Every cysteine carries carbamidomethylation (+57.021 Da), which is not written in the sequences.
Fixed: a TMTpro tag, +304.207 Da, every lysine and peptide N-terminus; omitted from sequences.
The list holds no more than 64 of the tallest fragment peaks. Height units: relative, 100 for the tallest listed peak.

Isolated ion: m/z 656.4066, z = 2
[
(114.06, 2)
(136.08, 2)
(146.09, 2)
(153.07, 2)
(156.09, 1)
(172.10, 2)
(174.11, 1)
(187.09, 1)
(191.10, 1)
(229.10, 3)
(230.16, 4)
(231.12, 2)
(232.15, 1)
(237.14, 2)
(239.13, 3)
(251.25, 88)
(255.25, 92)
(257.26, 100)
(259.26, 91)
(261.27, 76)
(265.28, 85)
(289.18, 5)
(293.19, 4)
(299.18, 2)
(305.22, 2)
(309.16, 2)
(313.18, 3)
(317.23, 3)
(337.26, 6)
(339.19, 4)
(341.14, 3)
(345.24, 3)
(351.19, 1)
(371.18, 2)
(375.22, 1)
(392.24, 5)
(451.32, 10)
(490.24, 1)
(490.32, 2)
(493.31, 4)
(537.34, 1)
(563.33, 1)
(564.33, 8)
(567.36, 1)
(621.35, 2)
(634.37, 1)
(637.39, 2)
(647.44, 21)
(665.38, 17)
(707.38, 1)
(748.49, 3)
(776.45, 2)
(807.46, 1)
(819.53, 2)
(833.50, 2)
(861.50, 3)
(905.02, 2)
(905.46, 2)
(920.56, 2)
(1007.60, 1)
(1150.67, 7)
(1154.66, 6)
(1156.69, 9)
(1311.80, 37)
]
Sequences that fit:
  STATPVK (fairly confident)
PTMs: only the fixed ones
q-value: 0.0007
From protein: Glutaredoxin-2, mitochondrial (Glrx2, A0A8C2QQ11)
Position in protein: 45-51
Protein's organism: Cricetulus griseus
Observed mass: 1310.799 Da
Peak assignments: 1311.80: precursor, 647.44: y3, 665.38: b4, 451.32: y1, 564.33: b3, 392.24: b1, 748.49: y4, 861.50: b6, 819.53: y5, 833.50: a6, 920.56: y6

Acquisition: Sample from Cricetulus griseus. The proteins underwent trypsin digestion. Mass spectrometer used: timsTOF Pro.